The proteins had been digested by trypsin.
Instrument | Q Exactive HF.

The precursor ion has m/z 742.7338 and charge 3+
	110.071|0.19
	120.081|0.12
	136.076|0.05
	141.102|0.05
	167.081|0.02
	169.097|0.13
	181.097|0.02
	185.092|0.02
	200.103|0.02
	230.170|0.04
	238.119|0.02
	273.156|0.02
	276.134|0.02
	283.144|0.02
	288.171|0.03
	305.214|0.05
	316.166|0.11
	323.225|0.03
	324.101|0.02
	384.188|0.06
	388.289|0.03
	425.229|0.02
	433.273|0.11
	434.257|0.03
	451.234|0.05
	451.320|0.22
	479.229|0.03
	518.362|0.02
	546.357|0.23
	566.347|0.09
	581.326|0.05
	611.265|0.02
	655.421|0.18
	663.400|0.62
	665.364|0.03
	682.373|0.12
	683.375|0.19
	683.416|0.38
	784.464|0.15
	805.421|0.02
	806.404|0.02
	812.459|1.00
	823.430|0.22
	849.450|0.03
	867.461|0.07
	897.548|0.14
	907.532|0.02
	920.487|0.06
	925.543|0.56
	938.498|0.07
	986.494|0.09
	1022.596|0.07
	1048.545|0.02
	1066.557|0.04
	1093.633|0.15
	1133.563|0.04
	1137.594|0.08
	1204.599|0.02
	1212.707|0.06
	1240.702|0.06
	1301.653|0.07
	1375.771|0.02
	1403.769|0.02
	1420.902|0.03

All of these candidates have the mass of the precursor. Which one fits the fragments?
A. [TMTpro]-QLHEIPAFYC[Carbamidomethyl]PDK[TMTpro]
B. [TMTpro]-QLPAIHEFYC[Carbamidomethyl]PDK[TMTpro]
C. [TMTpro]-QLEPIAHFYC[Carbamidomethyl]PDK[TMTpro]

A fits best. Matched fragment ions of the b and y series: 17 for A, 11 for B and 11 for C.

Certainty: high, 99%
Ion assignments: 110.07 [imm. H], 120.08 [imm. F], 136.08 [imm. Y], 141.10 [int PA-CO], 169.10 [int PA], 305.21 [intact tag], 316.17 [int PAF], 324.10 [int YC[Carbamidomethyl]], 433.27 [b1], 451.32 [y1], 479.23 [int PAFY], 518.36 [a2], 546.36 [b2], 566.35 [y2], 655.42 [a3], 663.40 [y3], 683.42 [b3], 784.46 [a4], 805.42 [y4-H2O], 806.40 [y4-NH3], 812.46 [b4], 823.43 [y4], 897.55 [a5], 907.53 [b5-H2O], 925.54 [b5], 986.49 [y5], 1022.60 [b6], 1093.63 [b7], 1133.56 [y6], 1204.60 [y7], 1212.71 [a8], 1240.70 [b8], 1301.65 [y8], 1375.77 [a9], 1403.77 [b9]